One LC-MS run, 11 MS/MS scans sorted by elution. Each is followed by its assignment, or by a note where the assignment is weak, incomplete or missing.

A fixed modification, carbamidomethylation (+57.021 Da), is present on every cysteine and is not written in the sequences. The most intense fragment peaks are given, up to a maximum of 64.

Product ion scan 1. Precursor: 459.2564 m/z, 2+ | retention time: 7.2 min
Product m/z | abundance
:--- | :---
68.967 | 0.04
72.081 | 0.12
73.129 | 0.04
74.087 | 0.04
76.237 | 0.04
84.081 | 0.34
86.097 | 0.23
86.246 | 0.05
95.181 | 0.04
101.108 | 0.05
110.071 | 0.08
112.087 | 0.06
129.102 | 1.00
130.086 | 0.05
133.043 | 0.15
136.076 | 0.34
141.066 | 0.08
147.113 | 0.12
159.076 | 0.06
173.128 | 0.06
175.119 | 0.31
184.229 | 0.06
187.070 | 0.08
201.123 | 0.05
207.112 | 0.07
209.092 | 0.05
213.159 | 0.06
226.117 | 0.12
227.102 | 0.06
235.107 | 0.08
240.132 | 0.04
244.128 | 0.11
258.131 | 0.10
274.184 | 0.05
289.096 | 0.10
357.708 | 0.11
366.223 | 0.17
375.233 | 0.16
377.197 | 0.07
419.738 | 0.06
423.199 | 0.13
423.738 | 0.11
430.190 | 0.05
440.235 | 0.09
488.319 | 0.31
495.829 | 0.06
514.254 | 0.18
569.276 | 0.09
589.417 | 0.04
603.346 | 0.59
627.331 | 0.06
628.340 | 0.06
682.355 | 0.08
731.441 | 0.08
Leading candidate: ADKDLTVR
Confidence: 0.99
Peak identities:
- y1, 175.119
- y2, 274.184
- y3, 375.233
- y4, 488.319
- y5, 603.346
- y6, 731.441
- y6++, 366.223
- y7++, 423.738
- b2, 187.070
- b4, 430.190
- y6-NH3++, 357.708
- a2, 159.076
- imm V, 72.081
- imm K-NH3, 84.081
- imm L/I, 86.097
- imm K, 101.108
- imm R-NH3, 112.087

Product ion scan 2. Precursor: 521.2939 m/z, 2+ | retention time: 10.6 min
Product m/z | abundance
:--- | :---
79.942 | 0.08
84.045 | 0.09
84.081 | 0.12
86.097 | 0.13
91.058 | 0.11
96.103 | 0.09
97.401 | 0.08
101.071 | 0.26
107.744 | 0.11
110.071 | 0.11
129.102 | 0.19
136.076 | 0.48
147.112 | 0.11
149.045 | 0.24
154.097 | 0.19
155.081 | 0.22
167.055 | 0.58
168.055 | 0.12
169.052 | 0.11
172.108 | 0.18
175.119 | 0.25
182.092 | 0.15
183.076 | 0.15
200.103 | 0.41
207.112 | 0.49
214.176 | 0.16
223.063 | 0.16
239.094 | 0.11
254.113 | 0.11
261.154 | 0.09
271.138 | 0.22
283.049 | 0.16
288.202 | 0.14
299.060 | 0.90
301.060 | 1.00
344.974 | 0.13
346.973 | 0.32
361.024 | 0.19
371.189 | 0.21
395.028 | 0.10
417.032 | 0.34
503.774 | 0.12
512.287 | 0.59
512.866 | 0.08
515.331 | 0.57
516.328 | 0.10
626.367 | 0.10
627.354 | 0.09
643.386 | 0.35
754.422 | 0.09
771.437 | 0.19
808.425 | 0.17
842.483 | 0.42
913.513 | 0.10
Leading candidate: QAAQQGAVIR
Confidence: 0.99
Peak identities:
- y1, 175.119
- y2, 288.202
- y5, 515.331
- y6, 643.386
- y7, 771.437
- y8, 842.483
- y9, 913.513
- b2, 200.103
- b3, 271.138
- y6-NH3, 626.367
- y7-NH3, 754.422
- b2-H2O, 182.092
- b2-NH3, 183.076
- b3-NH3, 254.113
- a1, 101.071
- a2, 172.108
- parent-H2O++, 512.287
- imm Q-NH3, 84.045
- imm L/I, 86.097

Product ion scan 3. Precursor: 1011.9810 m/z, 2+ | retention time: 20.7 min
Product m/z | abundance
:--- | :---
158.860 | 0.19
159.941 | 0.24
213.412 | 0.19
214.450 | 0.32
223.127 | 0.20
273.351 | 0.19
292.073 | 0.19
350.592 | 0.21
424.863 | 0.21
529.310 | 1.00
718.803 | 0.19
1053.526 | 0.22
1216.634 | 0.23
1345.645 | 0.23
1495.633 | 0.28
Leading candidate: AETFTQEYSGHKDPSAVR
Confidence: 0.60
Peak identities:
- y5, 529.310
- y10, 1053.526
- y12, 1345.645

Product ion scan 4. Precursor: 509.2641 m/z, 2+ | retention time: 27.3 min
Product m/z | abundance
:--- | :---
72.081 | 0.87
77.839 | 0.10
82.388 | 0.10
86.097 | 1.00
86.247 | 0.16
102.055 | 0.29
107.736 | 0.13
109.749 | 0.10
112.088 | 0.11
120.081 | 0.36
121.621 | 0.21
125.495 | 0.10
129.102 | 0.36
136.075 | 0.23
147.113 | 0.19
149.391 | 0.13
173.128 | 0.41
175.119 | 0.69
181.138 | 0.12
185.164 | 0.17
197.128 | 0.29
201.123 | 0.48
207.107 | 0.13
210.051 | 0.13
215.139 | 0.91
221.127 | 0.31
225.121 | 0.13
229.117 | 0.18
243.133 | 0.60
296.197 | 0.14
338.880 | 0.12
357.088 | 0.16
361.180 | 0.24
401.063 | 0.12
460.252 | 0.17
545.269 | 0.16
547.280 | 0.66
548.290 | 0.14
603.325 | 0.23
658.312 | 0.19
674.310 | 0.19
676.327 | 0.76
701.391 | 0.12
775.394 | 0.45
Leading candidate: ELVESVADR
Confidence: 0.99
Peak identities:
- y1, 175.119
- y3, 361.180
- y4, 460.252
- y5, 547.280
- y6, 676.327
- y7, 775.394
- b2, 243.133
- y6-H2O, 658.312
- b2-H2O, 225.121
- a1, 102.055
- a2, 215.139
- VE-CO internal, 201.123
- VE internal, 229.117
- imm V, 72.081
- imm L/I, 86.097
- imm R-NH3, 112.088

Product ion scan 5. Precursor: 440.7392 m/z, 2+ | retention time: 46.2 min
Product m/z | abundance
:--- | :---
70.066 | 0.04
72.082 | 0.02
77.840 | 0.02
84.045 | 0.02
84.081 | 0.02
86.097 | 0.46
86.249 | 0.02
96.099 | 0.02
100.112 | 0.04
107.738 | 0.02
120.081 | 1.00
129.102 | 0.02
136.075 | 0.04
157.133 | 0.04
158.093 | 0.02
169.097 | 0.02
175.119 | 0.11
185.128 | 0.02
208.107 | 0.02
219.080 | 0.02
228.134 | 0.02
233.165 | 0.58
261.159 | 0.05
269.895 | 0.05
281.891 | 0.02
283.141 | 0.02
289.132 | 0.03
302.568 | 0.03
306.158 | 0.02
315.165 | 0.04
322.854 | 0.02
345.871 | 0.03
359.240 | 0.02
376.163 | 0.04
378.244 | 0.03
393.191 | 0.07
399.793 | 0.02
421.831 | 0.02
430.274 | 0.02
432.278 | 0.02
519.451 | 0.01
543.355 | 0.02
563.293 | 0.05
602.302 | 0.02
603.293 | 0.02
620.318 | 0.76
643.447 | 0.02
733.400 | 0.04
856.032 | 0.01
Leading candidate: FLGGISMR
Confidence: 0.99
Peak identities:
- y1, 175.119
- y2, 306.158
- y3, 393.191
- y5, 563.293
- y6, 620.318
- y7, 733.400
- b2, 261.159
- y1-NH3, 158.093
- y2-NH3, 289.132
- y3-NH3, 376.163
- y6-H2O, 602.302
- y6-NH3, 603.293
- a2, 233.165
- SM internal, 219.080
- LGG internal, 228.134
- GGIS internal, 315.165
- imm L/I, 86.097
- imm F, 120.081

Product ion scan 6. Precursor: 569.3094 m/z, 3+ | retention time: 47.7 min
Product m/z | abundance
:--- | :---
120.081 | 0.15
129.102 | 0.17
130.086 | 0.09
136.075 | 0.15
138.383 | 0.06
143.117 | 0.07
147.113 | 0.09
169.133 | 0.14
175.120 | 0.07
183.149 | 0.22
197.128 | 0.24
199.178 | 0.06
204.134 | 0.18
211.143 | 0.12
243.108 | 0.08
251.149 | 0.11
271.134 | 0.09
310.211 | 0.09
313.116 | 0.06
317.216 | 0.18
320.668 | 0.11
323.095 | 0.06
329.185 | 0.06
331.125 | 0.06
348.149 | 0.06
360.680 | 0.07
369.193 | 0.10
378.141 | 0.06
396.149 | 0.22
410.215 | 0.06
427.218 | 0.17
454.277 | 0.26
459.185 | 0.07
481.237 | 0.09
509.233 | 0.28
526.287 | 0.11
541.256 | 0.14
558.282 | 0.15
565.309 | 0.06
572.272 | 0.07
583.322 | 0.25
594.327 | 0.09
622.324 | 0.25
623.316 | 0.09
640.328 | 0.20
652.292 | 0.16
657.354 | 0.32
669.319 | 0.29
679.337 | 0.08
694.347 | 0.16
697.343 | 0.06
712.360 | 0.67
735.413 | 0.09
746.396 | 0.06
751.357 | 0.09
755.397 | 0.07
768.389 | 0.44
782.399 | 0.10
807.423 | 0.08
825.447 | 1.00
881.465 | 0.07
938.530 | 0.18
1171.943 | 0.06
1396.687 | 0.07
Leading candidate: VPLTDNQIIEEHLGK
Confidence: 0.95
Peak identities:
- y1, 147.113
- y2, 204.134
- y3, 317.216
- y4, 454.277
- y5, 583.322
- y6, 712.360
- y7, 825.447
- y8, 938.530
- y12, 1396.687
- y13++, 755.397
- b2, 197.128
- b3, 310.211
- b5, 526.287
- b6, 640.328
- b7, 768.389
- b8, 881.465
- y1-H2O, 129.102
- y1-NH3, 130.086
- y5-H2O, 565.309
- y6-H2O, 694.347
- y7-H2O, 807.423
- y13-H2O++, 746.396
- b6-H2O, 622.324
- b7-NH3, 751.357
- a2, 169.133
- PL-CO internal, 183.149
- PL internal, 211.143
- NQ internal, 243.108
- HL internal, 251.149
- TDN-H2O internal, 313.116
- TDN internal, 331.125
- EEH-H2O internal, 378.141
- EEH internal, 396.149
- PLTD internal, 427.218
- TDNQ internal, 459.185
- IEEH internal, 509.233
- PLTDN internal, 541.256
- PLTDNQ internal, 669.319

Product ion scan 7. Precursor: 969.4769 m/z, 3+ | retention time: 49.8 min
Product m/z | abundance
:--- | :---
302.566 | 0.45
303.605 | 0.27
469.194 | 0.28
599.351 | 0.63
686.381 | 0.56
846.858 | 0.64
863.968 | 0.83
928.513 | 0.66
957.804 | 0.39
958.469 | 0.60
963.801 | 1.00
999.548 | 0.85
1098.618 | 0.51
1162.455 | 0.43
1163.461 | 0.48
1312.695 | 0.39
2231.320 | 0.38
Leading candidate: QDHNGFTHQDPGFLDVVANKSPEVVR
Confidence: 0.90
Peak identities:
- y5, 599.351
- y6, 686.381
- y8, 928.513
- y9, 999.548
- y10, 1098.618
- y12, 1312.695
- y16++, 863.968
- b8++, 469.194
- b10-H2O, 1162.455
- b15-NH3++, 846.858
- parent-NH3+++, 963.801
- b10-H2O iso1, 1163.461

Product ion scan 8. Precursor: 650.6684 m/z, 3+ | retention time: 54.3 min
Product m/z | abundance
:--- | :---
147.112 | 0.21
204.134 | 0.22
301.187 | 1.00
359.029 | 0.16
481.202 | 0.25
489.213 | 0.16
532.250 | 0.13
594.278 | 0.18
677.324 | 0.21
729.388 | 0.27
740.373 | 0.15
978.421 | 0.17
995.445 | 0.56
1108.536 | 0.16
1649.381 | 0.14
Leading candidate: EDVHITANDLLNTNVPGK
Confidence: 0.90
Peak identities:
- y1, 147.112
- y2, 204.134
- y3, 301.187
- y7, 729.388
- b4, 481.202
- b5, 594.278
- b9, 995.445
- b10, 1108.536
- b6-H2O, 677.324
- b9-NH3, 978.421
- b9-H2O++, 489.213

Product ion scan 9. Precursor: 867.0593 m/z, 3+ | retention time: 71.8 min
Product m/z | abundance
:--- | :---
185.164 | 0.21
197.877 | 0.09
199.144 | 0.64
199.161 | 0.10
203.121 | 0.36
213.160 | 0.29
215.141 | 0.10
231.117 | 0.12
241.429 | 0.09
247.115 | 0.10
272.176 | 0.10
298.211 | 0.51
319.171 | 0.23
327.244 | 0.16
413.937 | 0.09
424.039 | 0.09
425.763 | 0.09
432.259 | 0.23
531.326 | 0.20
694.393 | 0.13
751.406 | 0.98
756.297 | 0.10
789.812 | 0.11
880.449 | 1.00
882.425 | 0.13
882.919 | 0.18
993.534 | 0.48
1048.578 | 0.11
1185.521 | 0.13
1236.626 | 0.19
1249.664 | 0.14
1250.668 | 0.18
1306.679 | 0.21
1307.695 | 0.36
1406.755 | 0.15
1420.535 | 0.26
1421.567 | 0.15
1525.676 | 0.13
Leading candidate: VMEM(ox)LSEHTCEGWLEGYVLSGR
Confidence: 0.80
Other candidates: VM(ox)EMLSEHTCEGWLEGYVLSGR 0.20
Same sequence; the site is what is uncertain.
Peak identities for the first candidate:
- y3, 319.171
- y4, 432.259
- y5, 531.326
- y6, 694.393
- y7, 751.406
- y8, 880.449
- y9, 993.534
- y11, 1236.626
- y15++, 882.425
- b2, 231.117
- b12, 1420.535
- a2, 203.121
- VL-CO internal, 185.164
- VL internal, 213.160
- y15++ iso1, 882.919

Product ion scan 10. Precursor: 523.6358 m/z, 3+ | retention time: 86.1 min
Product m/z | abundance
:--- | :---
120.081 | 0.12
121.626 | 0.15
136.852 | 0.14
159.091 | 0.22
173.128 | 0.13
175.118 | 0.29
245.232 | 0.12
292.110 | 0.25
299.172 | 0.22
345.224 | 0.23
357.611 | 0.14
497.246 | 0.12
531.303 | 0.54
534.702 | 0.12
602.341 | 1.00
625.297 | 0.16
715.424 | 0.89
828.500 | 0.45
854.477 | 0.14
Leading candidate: GGNTLAQVLIAWGLR
Confidence: 0.90
Peak identities:
- y1, 175.118
- y3, 345.224
- y4, 531.303
- y5, 602.341
- y6, 715.424
- y7, 828.500
- b9, 854.477
- b7-NH3, 625.297
- AQV internal, 299.172
- imm W, 159.091

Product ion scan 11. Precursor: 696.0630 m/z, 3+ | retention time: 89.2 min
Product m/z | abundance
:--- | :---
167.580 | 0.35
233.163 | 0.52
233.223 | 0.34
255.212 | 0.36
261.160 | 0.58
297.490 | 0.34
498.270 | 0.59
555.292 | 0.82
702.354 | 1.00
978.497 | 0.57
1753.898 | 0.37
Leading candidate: IFLPPIGGLTVYIFGPPER
Confidence: 0.90
Peak identities:
- y4, 498.270
- y5, 555.292
- y6, 702.354
- y8, 978.497
- b2, 261.160
- a2, 233.163

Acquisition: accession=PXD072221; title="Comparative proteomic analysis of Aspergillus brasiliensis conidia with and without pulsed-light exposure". Sample source (organism): Aspergillus brasiliensis CBS 101740. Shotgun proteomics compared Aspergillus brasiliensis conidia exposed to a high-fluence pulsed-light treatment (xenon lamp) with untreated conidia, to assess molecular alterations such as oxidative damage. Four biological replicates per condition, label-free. Proteins briefly migrated in SDS-PAGE, excised as a single band, cysteines alkylated, trypsin digested; label-free LC-MS/MS on a Q Exactive HF. Sample details: strain: CBS 101740; material: conidia; treatment: untreated control; dose: 0 J/cm2. Proteolysis: trypsin. The peptides were measured on Q Exactive HF.